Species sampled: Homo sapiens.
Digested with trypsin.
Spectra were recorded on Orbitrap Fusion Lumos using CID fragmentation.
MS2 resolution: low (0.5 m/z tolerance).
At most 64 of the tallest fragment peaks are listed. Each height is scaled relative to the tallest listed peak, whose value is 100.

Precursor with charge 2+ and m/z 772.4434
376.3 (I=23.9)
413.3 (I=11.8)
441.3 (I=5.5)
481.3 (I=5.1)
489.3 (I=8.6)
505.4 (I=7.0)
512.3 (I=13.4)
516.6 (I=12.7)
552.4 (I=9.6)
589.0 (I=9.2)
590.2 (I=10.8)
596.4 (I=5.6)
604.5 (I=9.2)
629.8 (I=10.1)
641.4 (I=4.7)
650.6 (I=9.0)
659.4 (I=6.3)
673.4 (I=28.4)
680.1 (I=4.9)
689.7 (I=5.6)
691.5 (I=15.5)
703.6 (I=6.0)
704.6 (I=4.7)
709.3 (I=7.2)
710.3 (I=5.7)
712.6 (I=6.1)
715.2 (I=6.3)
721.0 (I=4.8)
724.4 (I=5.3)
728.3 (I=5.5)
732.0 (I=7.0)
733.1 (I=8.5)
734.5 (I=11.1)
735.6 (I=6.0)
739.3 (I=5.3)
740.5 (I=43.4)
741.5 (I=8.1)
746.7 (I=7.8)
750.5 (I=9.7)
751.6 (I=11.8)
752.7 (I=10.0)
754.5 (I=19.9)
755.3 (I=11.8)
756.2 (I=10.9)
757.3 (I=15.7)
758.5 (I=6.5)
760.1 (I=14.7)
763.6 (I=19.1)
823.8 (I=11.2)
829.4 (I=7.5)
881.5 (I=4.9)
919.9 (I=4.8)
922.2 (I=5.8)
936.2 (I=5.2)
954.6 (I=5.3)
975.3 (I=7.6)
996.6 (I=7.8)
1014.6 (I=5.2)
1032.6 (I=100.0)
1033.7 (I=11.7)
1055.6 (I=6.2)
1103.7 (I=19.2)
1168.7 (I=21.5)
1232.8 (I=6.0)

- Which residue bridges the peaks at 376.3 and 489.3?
  The residue mass of leucine or isoleucine (L/I) is 113.1, which matches the gap of 113.0.

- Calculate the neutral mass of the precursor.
  1542.872 Da [(m/z − 1.00728) × 2].

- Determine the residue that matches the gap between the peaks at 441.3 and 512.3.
  Taking the difference yields 71.0, in agreement with alanine (A), residue mass 71.0.

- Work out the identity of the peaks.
  y1 376.3; y2 489.3; y4 691.5; y7 1032.6; y8 1103.7; y8(2+) 552.4; y9 1232.8; b4 441.3; b5 512.3; b7 724.4; b9 954.6; b10 1055.6; b11 1168.7; y7-18 1014.6; a4 413.3; y4-18 or y10(2+) 673.4; precursor-18(2+) 763.6; y7 iso1 1033.7

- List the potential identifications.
  - VVLEAPDETTLK[+229.1629] (prob. 0.99)

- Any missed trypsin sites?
  There are none.

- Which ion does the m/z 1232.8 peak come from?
  What appears at m/z 1232.8 is y9, namely the last 9 residues (EAPDETTLK), charge 1+.